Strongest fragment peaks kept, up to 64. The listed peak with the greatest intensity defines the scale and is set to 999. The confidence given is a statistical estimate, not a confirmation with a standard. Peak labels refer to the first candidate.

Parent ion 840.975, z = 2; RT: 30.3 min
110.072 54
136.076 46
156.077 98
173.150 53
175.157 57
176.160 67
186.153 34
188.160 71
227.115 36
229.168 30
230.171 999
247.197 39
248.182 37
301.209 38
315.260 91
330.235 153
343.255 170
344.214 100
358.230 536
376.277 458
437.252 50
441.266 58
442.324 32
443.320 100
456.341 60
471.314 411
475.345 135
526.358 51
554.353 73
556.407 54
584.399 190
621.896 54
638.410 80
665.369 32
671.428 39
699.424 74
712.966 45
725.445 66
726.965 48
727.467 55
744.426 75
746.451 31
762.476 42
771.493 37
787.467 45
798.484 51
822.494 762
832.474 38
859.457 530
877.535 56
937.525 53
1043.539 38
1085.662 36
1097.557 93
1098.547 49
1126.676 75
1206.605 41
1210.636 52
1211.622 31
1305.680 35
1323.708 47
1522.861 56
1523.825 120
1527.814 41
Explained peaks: 376.277 [y1], 475.345 [y2], 638.410 [y3], 725.445 [y4], 822.494 [y5], 937.525 [y6], 1097.557 [y7], 1210.636 [y8], 358.230 [b1], 471.314 [b2], 584.399 [b3], 744.426 [b4], 859.457 [b5], 1043.539 [b7], 1206.605 [b8], 1305.680 [b9], 330.235 [a1], 443.320 [a2], 556.407 [a3], 136.076 [imm(Y)], 230.171 [intact tag]
Interpretation: (tmt)-QLIC(cam)DPSYVK(tmt)
Confidence in the match: 99%
PTMs: a TMT 6/10/11-plex tag on the N-terminus, carbamidomethylation on C4 and a TMT 6/10/11-plex tag on K10; Elemental formula: C70[13C]8H127N15[15N]2O21S; Calculated monoisotopic mass: 1679.9322 Da; Intensity explained: 67%; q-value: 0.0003; Protein match: Rab GDP dissociation inhibitor beta (GDI2, P50395); Taxon: Homo sapiens; Residues whose order the peaks leave open: none

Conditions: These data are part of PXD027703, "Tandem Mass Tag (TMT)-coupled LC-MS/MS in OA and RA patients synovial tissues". The origin of the sample is Homo sapiens. Sample conditions: run type: fraction series; material: synovial tissue; mixed groups: rheumatoid arthritis pools and osteoarthritis pools; extract: high pH reversed-phase peptide fraction. The protease here was trypsin. Data were collected with HCD fragmentation on Q Exactive.